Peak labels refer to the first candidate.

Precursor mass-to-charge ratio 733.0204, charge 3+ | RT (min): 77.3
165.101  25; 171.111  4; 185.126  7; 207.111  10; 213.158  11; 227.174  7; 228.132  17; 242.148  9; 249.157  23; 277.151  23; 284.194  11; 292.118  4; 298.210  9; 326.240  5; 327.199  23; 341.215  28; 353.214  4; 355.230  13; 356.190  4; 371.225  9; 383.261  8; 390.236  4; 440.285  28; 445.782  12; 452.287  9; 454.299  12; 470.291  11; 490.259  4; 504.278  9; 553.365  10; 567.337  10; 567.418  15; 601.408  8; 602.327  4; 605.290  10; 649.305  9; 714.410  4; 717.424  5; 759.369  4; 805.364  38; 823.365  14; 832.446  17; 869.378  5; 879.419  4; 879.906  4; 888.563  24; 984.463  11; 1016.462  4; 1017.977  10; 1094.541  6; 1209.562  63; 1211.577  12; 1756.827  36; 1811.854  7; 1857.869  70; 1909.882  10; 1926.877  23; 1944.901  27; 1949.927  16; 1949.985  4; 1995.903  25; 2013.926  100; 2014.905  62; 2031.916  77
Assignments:
277.15,b2
390.24,b3
717.42,b6
832.45,b7
490.26,b8^2+
1094.54,b9
1209.56,b10
605.29,b10^2+
805.36,b13^2+
1756.83,b14
1857.87,b15
1944.90,b16
2031.92,b17
1016.46,b17^2+
1926.88,b16-18
2013.93,b17-18
2014.91,b17-17
249.16,a2
649.31,int PRM[Oxidation]FT
Call: LYLKQADFDDPRM[Oxidation]FTSSF
Chance of being right: 90%
Formula: C100H145N23O31S
Calculated mass: 2196.0198 Da
Error: +8.9 ppm
Matched intensity: 55%
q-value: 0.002
Protein: Neuropeptide-like protein 7 (nlp-7, Q19569)
Residues: 23-40
Species: Caenorhabditis elegans
Order not shown by the fragments: L1-Y2, K4-A6, P11-M13

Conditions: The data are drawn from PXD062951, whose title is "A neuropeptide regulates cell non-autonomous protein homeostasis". Derived from Caenorhabditis elegans. No enzymatic digestion preceded the measurement of these peptides. Recorded on Q Exactive.